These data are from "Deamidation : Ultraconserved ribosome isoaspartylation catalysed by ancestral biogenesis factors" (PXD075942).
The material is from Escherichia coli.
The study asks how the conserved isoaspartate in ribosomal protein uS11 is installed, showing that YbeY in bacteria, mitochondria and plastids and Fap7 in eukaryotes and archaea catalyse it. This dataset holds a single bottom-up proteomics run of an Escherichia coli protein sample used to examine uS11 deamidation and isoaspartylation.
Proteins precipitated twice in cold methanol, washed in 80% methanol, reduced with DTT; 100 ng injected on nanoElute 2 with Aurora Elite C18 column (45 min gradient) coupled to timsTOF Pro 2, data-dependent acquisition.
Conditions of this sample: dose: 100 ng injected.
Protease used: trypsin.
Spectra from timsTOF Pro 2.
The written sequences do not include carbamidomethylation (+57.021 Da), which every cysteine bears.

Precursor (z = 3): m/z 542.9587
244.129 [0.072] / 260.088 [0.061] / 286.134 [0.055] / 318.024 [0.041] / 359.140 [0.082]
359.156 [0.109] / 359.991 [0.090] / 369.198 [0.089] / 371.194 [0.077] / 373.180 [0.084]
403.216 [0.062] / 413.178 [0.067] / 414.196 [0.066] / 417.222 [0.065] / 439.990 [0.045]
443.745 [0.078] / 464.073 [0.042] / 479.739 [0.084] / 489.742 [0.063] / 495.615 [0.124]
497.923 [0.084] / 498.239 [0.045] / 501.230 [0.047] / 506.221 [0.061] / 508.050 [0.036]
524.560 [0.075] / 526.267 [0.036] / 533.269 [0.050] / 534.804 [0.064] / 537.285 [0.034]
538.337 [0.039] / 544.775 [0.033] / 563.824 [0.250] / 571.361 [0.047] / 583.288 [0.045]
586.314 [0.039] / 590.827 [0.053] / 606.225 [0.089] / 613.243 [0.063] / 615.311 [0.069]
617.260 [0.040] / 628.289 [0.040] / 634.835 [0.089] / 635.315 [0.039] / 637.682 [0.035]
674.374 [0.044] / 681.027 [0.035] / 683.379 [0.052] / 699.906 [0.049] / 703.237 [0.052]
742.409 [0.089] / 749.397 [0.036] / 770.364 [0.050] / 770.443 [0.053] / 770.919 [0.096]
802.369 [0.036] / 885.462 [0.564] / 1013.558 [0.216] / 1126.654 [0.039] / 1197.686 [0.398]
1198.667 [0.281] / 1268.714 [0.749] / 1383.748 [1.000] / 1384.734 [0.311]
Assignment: SGVDAAIKPGNTLPMR
Conf.: 90%
Formula: C69H119N21O22S
Calculated monoisotopic mass: 1625.8559 Da
Precursor mass error: -1.0 ppm
From protein: Large ribosomal subunit protein uL2 (rplB, P60424)
Protein's organism: Escherichia coli
Precursor neutral mass: 1625.854 Da
Cleavage: one end was not made by the enzyme
Ions assigned: b_3 at 244.129; b_4 at 359.156; int. DAAI at 371.194; y_3 at 403.216; b_6 at 501.230; prec-NH3+++ at 537.285; y_10++ at 563.824; y_11-NH3++ at 590.827; b_8 at 742.409; y_8 at 885.462; y_9 at 1013.558; y_11 at 1197.686; y_12 at 1268.714; y_13 at 1383.748